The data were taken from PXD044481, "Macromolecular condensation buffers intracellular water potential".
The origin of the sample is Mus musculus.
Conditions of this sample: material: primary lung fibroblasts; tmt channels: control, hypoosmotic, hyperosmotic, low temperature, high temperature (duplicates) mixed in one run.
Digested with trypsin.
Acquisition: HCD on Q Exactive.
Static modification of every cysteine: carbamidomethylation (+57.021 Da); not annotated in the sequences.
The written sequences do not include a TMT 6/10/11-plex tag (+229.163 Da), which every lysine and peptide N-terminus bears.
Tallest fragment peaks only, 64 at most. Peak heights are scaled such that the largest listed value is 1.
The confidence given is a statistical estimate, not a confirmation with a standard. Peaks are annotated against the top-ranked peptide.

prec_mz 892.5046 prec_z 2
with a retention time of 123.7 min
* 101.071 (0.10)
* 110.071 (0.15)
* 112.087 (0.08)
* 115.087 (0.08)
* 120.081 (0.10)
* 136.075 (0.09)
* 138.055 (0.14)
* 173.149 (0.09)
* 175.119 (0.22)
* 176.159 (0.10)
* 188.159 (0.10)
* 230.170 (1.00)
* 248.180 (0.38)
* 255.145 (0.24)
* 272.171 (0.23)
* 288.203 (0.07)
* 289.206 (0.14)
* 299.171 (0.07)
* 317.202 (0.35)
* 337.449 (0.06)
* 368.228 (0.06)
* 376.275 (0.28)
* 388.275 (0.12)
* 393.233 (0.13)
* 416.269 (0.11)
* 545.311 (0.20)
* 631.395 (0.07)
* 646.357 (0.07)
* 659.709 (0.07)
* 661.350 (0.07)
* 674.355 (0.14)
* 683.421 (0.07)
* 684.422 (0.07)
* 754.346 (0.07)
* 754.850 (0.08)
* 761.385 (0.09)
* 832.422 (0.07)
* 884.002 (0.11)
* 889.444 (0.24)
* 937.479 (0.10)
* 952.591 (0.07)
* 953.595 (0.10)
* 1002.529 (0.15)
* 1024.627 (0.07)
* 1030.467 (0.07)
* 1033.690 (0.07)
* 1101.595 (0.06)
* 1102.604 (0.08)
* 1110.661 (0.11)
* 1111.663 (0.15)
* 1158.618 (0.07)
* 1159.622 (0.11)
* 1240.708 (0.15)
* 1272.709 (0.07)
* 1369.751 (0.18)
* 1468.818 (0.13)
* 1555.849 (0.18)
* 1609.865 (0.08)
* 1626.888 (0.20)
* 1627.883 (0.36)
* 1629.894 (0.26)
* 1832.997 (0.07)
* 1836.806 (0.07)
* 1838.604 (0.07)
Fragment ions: 101.07 is imm(Q), 112.09 is imm(R-NH3), 175.12 is y1, 230.17 is cleaved tag, 255.15 is y2-NH3, 272.17 is y2, 289.21 is a1, 299.17 is int(GLQ), 317.20 is b1, 368.23 is y3-NH3, 388.28 is a2, 416.27 is b2, 545.31 is b3, 646.36 is a4, 674.36 is b4, 683.42 is y6, 761.39 is b5, 832.42 is b6, 884.00 is precursor-NH3^2, 889.44 is b7, 952.59 is y9, 1002.53 is b8, 1101.60 is b9, 1102.60 is b9 iso1, 1110.66 is y11, 1111.66 is y11 iso1, 1158.62 is b10
Interpretation: SVEESAGLVGLQLPR, probability 0.99
Mods: only the fixed ones; Chemical formula: C75[13C]4H135N20[15N]O25; Theoretical neutral mass: 1783.0043 Da; Neutral mass: 1782.995 Da